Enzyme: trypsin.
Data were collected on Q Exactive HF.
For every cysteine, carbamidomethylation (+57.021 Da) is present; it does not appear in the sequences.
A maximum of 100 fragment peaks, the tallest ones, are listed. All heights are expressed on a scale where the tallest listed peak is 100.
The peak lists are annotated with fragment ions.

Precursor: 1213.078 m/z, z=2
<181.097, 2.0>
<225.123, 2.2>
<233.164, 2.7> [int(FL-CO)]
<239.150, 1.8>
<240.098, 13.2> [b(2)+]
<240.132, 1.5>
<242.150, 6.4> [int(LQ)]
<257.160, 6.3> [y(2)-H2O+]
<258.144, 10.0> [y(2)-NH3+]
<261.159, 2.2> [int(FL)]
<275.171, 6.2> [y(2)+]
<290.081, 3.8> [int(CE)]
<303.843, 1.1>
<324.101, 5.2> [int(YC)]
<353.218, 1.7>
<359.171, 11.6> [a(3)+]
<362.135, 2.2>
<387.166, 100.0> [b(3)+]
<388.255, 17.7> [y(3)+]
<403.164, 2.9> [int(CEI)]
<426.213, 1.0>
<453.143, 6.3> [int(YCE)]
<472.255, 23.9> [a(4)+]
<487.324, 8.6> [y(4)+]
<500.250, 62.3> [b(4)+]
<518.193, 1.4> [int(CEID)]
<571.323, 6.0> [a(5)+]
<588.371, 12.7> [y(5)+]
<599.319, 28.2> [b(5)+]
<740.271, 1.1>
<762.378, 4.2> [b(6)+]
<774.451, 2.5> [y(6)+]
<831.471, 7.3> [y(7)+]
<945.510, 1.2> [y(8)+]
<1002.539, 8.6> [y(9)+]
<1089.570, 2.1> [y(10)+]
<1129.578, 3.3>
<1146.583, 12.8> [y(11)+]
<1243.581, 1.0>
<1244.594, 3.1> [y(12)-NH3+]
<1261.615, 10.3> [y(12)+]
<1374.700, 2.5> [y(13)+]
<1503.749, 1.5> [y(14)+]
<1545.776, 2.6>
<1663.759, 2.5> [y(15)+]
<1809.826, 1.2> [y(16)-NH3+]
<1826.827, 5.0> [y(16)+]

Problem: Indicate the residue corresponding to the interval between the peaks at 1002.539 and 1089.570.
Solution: The residue matching the gap of 87.031 is serine (S), residue mass 87.032.

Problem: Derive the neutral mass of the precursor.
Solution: 2424.141 Da, which is the difference m/z − 1.00728 multiplied by 2.

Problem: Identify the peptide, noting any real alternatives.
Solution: (-17.03)-QQFLVYCEIDGSGNGWTVLQK, near certain, 99%

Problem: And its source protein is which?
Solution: Fibrinogen gamma chain (Fgg, Q8VCM7), residues 201 to 221.